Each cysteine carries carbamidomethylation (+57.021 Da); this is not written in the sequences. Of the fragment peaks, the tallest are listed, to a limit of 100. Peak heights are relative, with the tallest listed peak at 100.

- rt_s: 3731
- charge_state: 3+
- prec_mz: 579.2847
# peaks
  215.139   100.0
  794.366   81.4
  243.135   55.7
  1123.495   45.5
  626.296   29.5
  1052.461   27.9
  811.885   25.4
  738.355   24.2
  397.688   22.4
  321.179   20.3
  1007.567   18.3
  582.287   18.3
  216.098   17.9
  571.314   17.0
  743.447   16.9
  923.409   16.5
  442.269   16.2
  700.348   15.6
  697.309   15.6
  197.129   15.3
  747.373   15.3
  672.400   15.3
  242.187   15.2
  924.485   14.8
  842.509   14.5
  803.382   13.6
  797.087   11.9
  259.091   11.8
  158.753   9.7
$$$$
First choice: LEELKAEEPDNFSSK
Assignment confidence: confident
Mods: none
Elemental formula: C75H118N18O29
Precursor mass error: +0.6 ppm
Bonds covered: 10 of 14
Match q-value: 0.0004
Precursor neutral mass: 1734.832 Da
Peak identities: 215.139 a2; 794.366 y7; 243.135 b2; 1123.495 y10; 626.296 y11^2; 1052.461 y9; 811.885 y14^2; 738.355 y13-H2O^2; 397.688 y7^2; 321.179 y3; 582.287 y5; 923.409 y8; 442.269 int ELKA; 697.309 y6; 747.373 y13^2; 242.187 int LK; 924.485 b8-H2O; 803.382 y14-NH3^2; 259.091 int EE

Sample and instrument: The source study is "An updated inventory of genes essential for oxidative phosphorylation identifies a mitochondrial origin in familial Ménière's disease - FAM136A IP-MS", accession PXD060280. Sample source (organism): Homo sapiens. The proteins underwent trypsin digestion. Fragmentation by HCD; spectra measured on Orbitrap Exploris 480.